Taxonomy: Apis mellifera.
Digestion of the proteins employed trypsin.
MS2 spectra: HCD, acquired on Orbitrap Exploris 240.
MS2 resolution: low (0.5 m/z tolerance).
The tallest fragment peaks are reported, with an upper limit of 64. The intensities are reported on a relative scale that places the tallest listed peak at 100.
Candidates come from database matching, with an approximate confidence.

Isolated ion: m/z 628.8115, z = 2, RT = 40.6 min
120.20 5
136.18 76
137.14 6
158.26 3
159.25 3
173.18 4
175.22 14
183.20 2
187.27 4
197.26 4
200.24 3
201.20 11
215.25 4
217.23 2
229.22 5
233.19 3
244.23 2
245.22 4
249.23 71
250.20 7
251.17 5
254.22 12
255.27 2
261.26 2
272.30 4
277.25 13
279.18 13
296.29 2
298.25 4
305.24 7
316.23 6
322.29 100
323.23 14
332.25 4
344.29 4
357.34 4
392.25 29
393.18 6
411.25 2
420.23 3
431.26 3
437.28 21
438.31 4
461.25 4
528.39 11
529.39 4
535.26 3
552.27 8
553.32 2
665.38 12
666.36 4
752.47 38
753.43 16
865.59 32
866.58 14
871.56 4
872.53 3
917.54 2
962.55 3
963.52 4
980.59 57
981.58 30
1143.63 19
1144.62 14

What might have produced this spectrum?
IYDLSLDDFR
P(correct): 99%

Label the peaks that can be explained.
175.22 [y1]; 322.29 [y2]; 437.28 [y3]; 552.27 [y4]; 665.38 [y5]; 752.47 [y6]; 865.59 [y7]; 980.59 [y8]; 1143.63 [y9]; 277.25 [b2]; 392.25 [b3]; 158.26 [y1-NH3]; 305.24 [y2-NH3]; 420.23 [y3-NH3]; 535.26 [y4-NH3]; 962.55 [y8-H2O]; 963.52 [y8-NH3]; 917.54 [b8-H2O]; 249.23 [a2]; 120.20 [Imm-F]; 136.18 [Imm-Y]; 393.18 [b3 isotope]; 438.31 [y3 isotope]; 553.32 [y4 isotope]; 666.36 [y5 isotope]; 753.43 [y6 isotope]; 866.58 [y7 isotope]; 981.58 [y8 isotope]; 1144.62 [y9 isotope]